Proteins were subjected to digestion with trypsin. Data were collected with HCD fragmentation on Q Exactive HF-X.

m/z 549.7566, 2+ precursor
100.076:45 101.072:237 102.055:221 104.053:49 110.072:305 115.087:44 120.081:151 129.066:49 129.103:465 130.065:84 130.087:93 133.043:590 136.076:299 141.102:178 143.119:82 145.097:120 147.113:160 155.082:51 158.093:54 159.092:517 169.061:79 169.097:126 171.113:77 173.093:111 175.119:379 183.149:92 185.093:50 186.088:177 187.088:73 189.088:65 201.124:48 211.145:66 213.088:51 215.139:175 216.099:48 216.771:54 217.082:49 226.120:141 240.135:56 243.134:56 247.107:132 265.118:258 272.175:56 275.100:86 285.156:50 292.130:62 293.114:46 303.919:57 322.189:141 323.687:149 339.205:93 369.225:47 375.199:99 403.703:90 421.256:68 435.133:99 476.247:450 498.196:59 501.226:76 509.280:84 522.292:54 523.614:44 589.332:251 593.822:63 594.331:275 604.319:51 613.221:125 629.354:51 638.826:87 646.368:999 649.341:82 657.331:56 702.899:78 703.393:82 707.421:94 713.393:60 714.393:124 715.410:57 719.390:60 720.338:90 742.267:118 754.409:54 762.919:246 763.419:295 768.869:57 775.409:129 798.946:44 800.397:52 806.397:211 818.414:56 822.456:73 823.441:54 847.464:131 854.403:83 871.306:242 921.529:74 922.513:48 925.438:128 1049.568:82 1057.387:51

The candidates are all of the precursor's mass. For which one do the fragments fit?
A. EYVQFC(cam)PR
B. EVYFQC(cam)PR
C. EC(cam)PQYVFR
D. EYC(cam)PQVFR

D
b and y ion matches: 5 for A, 2 for B, 3 for C and 8 for D.

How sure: strong, 95%
Interpreted peaks: 101.072 -> imm(Q), 102.055 -> a1, 120.081 -> imm(F), 133.043 -> imm(C(cam)), 136.076 -> imm(Y), 158.093 -> y1-NH3, 175.119 -> y1, 265.118 -> a2, 275.100 -> b2-H2O, 293.114 -> b2, 322.189 -> y2, 323.687 -> y5^2+, 403.703 -> y6^2+, 421.256 -> y3, 435.133 -> b3-H2O, 646.368 -> y5, 806.397 -> y6